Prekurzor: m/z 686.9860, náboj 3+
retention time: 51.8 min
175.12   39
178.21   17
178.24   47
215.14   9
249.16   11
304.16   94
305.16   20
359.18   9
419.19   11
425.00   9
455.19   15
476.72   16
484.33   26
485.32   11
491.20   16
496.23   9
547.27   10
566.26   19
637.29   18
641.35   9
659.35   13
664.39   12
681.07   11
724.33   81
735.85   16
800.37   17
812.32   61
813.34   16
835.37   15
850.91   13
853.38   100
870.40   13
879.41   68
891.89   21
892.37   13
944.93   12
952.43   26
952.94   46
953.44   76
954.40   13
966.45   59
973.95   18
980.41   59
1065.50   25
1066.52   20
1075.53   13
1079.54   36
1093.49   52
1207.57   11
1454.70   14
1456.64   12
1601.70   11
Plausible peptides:
1. GPFGTESNPALIESAFDER with a sodium ion in place of a proton (+21.982 Da); the site is not settled, probability 90%
Protein: Uncharacterized protein (I4F81_009473, A0ACC3CB18); Location: 114-132
Matched peaks: 175.12 -> y1, 304.16 -> y2, 359.18 -> b4, 419.19 -> y3, 566.26 -> y4, 637.29 -> y5, 724.33 -> y6, 800.37 -> y14^2, 812.32 -> b8, 835.37 -> y7-H2O, 853.38 -> y7, 870.40 -> y16-H2O^2, 879.41 -> y16^2, 952.94 -> y17^2, 953.44 -> y17^2 13C, 966.45 -> y8, 980.41 -> b10, 1065.50 -> a11, 1079.54 -> y9, 1093.49 -> b11

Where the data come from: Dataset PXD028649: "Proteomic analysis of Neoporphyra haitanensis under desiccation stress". The sample originates from Pyropia haitanensis. Sample conditions: material: thalli; treatment: hydrated (control). Enzyme: trypsin. For these measurements the instrument was Orbitrap Fusion Lumos and fragmentation was done by HCD.